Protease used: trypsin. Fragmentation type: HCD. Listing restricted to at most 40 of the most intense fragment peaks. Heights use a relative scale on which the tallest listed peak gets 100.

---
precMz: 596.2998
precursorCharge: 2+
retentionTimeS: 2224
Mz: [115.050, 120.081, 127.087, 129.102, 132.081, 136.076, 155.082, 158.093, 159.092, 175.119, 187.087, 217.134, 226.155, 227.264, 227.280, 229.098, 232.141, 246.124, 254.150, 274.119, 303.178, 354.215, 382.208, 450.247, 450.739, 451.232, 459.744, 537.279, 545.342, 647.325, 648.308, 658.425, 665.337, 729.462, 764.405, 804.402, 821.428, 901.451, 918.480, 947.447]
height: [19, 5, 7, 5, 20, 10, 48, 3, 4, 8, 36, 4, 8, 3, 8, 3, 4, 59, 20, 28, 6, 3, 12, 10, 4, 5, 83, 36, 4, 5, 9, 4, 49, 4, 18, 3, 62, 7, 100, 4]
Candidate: SWPGVQSFAGR (99%)
Modifications: none; Error: +1.5 ppm; Intensity explained: 82%; Cleavages seen: 9 of 10; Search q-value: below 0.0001; Precursor neutral mass: 1190.585 Da
Annotation: imm(F) (120.081); int(PG-CO) (127.087); int(PG) (155.082); y1-NH3 (158.093); imm(W) (159.092); y1 (175.119); y2 (232.141); a2 (246.124); int(PGV) (254.150); b2 (274.119); y3 (303.178); int(PGVQ) (382.208); y4 (450.247); y9-H2O(2+) (450.739); y9-NH3(2+) (451.232); y9(2+) (459.744); y5 (537.279); y6-H2O (647.325); y6-NH3 (648.308); y6 (665.337); y7 (764.405); y8-NH3 (804.402); y8 (821.428); y9-NH3 (901.451); y9 (918.480)